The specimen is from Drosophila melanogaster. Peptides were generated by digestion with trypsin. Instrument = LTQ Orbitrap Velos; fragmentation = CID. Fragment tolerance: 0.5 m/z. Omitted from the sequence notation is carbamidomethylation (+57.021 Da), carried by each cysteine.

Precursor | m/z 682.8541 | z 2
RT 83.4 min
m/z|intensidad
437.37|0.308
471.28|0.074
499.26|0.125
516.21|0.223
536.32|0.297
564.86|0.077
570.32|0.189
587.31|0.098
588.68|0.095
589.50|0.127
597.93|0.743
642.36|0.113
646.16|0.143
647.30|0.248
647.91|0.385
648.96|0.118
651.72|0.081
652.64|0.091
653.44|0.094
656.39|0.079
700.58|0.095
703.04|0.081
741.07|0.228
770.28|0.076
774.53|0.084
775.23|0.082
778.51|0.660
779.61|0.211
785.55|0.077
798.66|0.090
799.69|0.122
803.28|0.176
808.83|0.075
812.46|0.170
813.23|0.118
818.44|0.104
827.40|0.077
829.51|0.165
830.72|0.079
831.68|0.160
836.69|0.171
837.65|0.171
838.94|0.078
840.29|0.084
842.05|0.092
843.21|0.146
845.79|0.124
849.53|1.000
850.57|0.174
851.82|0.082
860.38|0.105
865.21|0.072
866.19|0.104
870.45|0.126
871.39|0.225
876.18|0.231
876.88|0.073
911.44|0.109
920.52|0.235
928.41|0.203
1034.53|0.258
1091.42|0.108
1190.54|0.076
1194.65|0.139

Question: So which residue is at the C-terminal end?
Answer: It is arginine (R).

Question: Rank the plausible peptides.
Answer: AVCNAALEVYVR (near certain)

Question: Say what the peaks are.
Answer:
y(7) 849.53
y(10)^2+ 597.93
y(6) 778.51
y(3) 437.37
y(4) 536.32
y(9) 1034.53
y(11)^2+ or y(5)-H2O 647.30
y(8) 920.52
b(5) 516.21
y(6) M+1 779.61
b(9) 928.41
b(6)-NH3 570.32
y(7) M+1 850.57
b(8)-NH3 812.46
b(8) 829.51
y(10) 1194.65
b(5)-NH3 499.26
b(9)-NH3 911.44
b(6) 587.31
b(11) 1190.54

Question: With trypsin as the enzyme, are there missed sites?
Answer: Count: 0.

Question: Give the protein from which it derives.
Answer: Acetyl-CoA carboxylase, isoform A (Acc, A1Z784), residues 1280 to 1291.

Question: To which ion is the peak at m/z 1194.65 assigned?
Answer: Peak at m/z 1194.65, assigned y(10): the last 10 residues (CNAALEVYVR), charge 1+.

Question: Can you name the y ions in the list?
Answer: y3, y4, y6, y7, y8, y9 and y10.